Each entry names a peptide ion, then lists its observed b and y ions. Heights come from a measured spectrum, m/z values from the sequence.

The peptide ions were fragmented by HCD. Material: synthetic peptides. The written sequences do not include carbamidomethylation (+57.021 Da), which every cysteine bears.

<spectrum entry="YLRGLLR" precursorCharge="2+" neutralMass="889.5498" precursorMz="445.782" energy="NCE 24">
<mz>175.12 277.15 288.20 307.71 358.73 364.25 401.29 433.26 458.31 603.36 614.41 716.45</mz>
<int>100 15 4 6 3 9 3 21 43 18 2 93</int>
<annotation>"y1" "b2" "y2" "y5^2" "b6^2" "y6^2" "y3" "b3" "y4" "b5" "y5" "b6"</annotation>
</spectrum>

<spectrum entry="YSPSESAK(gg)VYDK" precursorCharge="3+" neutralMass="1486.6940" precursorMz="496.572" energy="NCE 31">
<mz>147.11 251.10 262.14 383.71 419.23 425.20 462.74 524.27 527.26 564.23 570.78 619.31 662.82 766.41 837.45 924.48 1053.52 1140.55</mz>
<int>13 37 19 4 2 28 3 27 2 1 5 100 14 12 9 18 11 20</int>
<annotation>"y1" "b2" "y2" "y5^2" "y6^2" "y3" "y7^2" "y4" "y8^2" "b5" "y9^2" "y10^2" "y11^2" "y5" "y6" "y7" "y8" "y9"</annotation>
</spectrum>

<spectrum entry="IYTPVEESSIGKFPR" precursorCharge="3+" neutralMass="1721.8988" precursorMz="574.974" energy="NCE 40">
<mz>175.12 272.17 277.15 302.68 359.22 378.20 402.74 419.24 446.26 510.78 547.34 575.30 604.36 624.83 673.36 717.44 723.88 804.47 891.50 1020.55 1149.59 1248.66 1345.71</mz>
<int>19 33 41 5 2 4 4 36 8 9 16 27 93 13 16 30 3 33 74 65 100 36 10</int>
<annotation>"y1" "y2" "b2" "y5^2" "y6^2" "b3" "y7^2" "y3" "y8^2" "y9^2" "y4" "y10^2" "y5" "y11^2" "y12^2" "y6" "y13^2" "y7" "y8" "y9" "y10" "y11" "y12"</annotation>
</spectrum>

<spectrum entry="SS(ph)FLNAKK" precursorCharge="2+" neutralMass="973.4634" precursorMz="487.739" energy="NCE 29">
<mz>147.11 255.04 275.21 287.19 346.24 360.72 460.29 573.37 720.44</mz>
<int>77 9 18 6 18 10 68 100 33</int>
<annotation>"y1" "b2" "y2" "y5^2" "y3" "y6^2" "y4" "y5" "y6"</annotation>
</spectrum>

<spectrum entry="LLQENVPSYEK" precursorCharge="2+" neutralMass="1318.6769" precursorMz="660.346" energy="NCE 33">
<mz>147.11 227.18 276.16 355.23 439.22 526.25 547.26 623.30 697.39 722.37 836.41 965.46 1093.52 1206.60</mz>
<int>7 12 4 5 7 7 2 100 2 10 15 23 12 2</int>
<annotation>"y1" "b2" "y2" "b3" "y3" "y4" "y9^2" "y5" "b6" "y6" "y7" "y8" "y9" "y10"</annotation>
</spectrum>

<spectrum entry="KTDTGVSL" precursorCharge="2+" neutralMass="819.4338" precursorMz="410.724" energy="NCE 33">
<mz>132.10 219.13 230.15 345.18 446.22 503.25 602.31 689.35</mz>
<int>90 100 5 21 11 29 41 15</int>
<annotation>"y1" "y2" "b2" "b3" "b4" "b5" "b6" "b7"</annotation>
</spectrum>

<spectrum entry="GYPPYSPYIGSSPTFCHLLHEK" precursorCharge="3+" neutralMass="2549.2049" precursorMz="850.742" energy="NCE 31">
<mz>147.11 221.09 276.16 318.14 388.72 413.21 468.74 526.30 542.27 639.38 641.32 665.29 684.84 728.36 756.87 776.44 813.41 936.47 943.47 986.98 1068.51 1083.54 1117.04 1165.57 1184.59 1281.64 1368.67 1512.73</mz>
<int>31 10 33 10 10 71 14 40 33 17 100 12 17 14 17 40 31 71 64 50 14 38 55 40 29 79 14 52</int>
<annotation>"y1" "b2" "y2" "b3" "y6^2" "y3" "y7^2" "y4" "y8^2" "y5" "y10^2" "b6" "y11^2" "y12^2" "y13^2" "y6" "y14^2" "y7" "y16^2" "y17^2" "y18^2" "y8" "y19^2" "y20^2" "y9" "y10" "y11" "y13"</annotation>
</spectrum>

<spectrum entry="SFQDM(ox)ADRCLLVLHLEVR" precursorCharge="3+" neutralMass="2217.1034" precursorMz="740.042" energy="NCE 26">
<mz>175.12 274.19 327.19 383.73 516.31 620.76 653.37 677.30 704.42 726.83 766.46 865.53 928.48 972.97 978.61 992.51</mz>
<int>50 50 25 25 50 50 100 50 25 25 75 75 25 50 25 25</int>
<annotation>"y1" "y2" "y5^2" "y6^2" "y4" "b10^2" "y5" "b11^2" "y11^2" "b12^2" "y6" "y7" "y15^2" "b16^2" "y8" "y16^2"</annotation>
</spectrum>

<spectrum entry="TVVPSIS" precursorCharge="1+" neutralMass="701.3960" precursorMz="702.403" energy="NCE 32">
<mz>201.12 219.13 300.19 306.17 397.24 403.22 484.28 502.29</mz>
<int>41 19 10 7 3 100 2 11</int>
<annotation>"b2" "y2" "b3" "y3" "b4" "y4" "b5" "y5"</annotation>
</spectrum>

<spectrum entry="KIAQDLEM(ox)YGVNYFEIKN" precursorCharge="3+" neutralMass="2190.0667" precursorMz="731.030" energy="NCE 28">
<mz>133.06 242.19 261.16 313.22 374.24 399.72 441.28 473.24 503.28 554.77 556.31 583.28 623.81 632.82 650.35 669.39 689.84 771.37 798.44 813.41 844.90 927.46 945.47 1026.53 1083.55 1108.53 1165.56 1246.61 1264.62</mz>
<int>100 27 95 12 38 5 8 32 23 8 18 23 10 10 42 25 22 45 43 28 7 72 50 17 25 12 33 13 10</int>
<annotation>"y1" "b2" "y2" "b3" "y3" "b7^2" "b4" "b8^2" "y4" "b9^2" "b5" "b10^2" "y10^2" "b11^2" "y5" "b6" "b12^2" "b13^2" "b7" "y6" "b14^2" "y7" "b8" "y8" "y9" "b9" "b10" "y10" "b11"</annotation>
</spectrum>

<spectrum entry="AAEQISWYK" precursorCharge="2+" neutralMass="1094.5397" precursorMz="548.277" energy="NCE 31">
<mz>143.08 147.11 272.12 310.18 348.69 400.18 496.26 513.27 583.29 696.37 824.43 953.47 1024.51</mz>
<int>55 18 15 41 1 12 29 3 100 67 48 57 12</int>
<annotation>"b2" "y1" "b3" "y2" "y5^2" "b4" "y3" "b5" "y4" "y5" "y6" "y7" "y8"</annotation>
</spectrum>

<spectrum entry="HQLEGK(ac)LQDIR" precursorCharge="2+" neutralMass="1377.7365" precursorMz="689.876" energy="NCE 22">
<mz>175.12 266.12 288.20 379.21 403.23 508.25 531.29 621.35 644.37 735.38 848.46 871.50 976.52 1000.54 1091.55 1113.63 1204.63 1241.68</mz>
<int>13 67 100 13 7 15 9 42 10 6 8 23 3 24 78 76 6 17</int>
<annotation>"y1" "b2" "y2" "b3" "y3" "b4" "y4" "y10^2" "y5" "b6" "b7" "y7" "b8" "y8" "b9" "y9" "b10" "y10"</annotation>
</spectrum>